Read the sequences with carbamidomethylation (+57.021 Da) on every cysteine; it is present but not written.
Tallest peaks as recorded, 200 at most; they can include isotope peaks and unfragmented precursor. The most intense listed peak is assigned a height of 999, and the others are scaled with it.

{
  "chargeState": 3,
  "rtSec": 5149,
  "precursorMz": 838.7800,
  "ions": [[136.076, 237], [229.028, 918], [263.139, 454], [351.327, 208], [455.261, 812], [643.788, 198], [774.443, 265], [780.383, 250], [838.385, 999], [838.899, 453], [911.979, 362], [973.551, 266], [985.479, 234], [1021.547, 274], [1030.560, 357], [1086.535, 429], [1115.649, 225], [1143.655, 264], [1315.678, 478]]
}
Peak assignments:
ion	m/z
y5	455.261
y10	985.479
y11	1086.535
b6	774.443
b8	973.551
b9	1030.560
b10	1143.655
b12	1315.678
b19-H2O 2+	1021.547
a10	1115.649
Imm-Y	136.076
Shortlist:
#1 LRDLLYAQGLGDITDTNTVPGGPK [90%]
Matched intensity: 50%
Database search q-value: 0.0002
Protein's organism: Homo sapiens
Precursor neutral mass: 2513.318 Da
Order taken from the database: L1-Y6, A7-Q8, G11-D12, D15-V19, P20-K24

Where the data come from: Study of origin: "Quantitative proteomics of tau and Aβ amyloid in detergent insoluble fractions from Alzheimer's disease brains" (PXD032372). organism=Homo sapiens. Recorded for this sample: material: frontal cortex; clinical group: Alzheimer's disease. The digesting enzyme was trypsin. Acquired on Orbitrap Eclipse with HCD.